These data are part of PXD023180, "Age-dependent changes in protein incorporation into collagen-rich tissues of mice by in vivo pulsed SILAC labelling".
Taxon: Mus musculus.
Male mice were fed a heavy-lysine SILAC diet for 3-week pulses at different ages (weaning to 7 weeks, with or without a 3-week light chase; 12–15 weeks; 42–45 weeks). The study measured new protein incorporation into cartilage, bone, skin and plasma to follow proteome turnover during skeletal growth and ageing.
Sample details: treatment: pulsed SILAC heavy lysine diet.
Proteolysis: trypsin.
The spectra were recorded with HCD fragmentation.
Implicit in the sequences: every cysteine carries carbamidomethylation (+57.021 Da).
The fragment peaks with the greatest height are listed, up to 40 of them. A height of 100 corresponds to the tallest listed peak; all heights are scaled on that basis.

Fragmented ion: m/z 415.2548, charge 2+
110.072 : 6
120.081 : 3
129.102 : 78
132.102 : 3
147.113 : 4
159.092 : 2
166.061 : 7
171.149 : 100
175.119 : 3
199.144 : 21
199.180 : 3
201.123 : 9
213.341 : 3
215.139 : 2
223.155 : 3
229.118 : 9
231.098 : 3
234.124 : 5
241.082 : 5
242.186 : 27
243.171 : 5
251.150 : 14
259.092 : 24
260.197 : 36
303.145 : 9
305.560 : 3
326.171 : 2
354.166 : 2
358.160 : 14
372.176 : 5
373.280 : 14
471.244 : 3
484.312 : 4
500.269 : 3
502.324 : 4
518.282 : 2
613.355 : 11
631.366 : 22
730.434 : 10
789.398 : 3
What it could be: {"VVEELLK": 0.99}
Mods: none | Formula: C38H68N8O12 | Monoisotopic mass: 828.4957 Da | Backbone bonds with an ion: 6 of 6 | Protein's organism: Mus musculus | Neutral mass: 828.495 Da | Stretches of unproven order: none
Matched peaks: y1-18 at 129.102; y1 at 147.113; a2 at 171.149; b2 at 199.144; int VE-28 at 201.123; int VE at 229.118; int EE-28 at 231.098; int EE-18 at 241.082; y2-18 at 242.186; y2-17 at 243.171; int EE at 259.092; y2 at 260.197; int EEL-18 at 354.166; int VEE at 358.160; int EEL at 372.176; y3 at 373.280; int VEEL at 471.244; y4-18 at 484.312; y4 at 502.324; y5-18 at 613.355; y5 at 631.366; y6 at 730.434